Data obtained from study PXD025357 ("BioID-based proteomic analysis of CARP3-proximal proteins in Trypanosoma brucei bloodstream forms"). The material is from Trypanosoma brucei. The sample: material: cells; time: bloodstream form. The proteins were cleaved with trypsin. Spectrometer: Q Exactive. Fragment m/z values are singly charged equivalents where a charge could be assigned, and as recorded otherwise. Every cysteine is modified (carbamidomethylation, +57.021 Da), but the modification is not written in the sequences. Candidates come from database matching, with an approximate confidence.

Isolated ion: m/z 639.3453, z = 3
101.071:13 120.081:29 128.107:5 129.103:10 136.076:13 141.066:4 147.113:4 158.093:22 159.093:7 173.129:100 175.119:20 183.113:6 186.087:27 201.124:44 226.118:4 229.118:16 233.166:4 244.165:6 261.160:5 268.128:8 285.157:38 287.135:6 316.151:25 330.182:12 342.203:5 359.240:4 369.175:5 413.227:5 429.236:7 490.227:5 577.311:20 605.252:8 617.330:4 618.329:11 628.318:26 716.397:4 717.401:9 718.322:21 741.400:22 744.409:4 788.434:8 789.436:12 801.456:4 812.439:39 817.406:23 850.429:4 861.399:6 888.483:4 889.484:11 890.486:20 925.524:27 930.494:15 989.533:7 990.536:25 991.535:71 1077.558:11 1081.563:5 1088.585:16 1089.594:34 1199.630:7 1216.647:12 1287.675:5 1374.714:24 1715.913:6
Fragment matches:
175.12	y1 +R
413.23	y3 +TH
628.32	y5 +SQ
741.40	y6 +L
812.44	y7 +A
925.52	y8 +L
1088.59	y9 +Y
1216.65	y10 +Q
1287.68	y11 +A
1374.71	y12 +S
744.41	y13^2+ +I
1715.91	y15 +DL
201.12	b2 +TV
316.15	b3 +D
429.24	b4 +L
158.09	y1-NH3
1199.63	y10-NH3
183.11	b2-H2O
173.13	a2
229.12	int. DL
287.14	int. SAQ
342.20	int. DLI
101.07	imm. Q
136.08	imm. Y
Ranking:
1. TVDLISAQYLALSQTHR | 99%
PTMs: none
Mass error: -1.2 ppm
Cleavages seen: 13 of 16
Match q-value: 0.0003
From protein: C2 NT-type domain-containing protein (Tb08.10J17.430, Q581A4)
Order not shown by the fragments: T1-V2, S13-Q14, T15-H16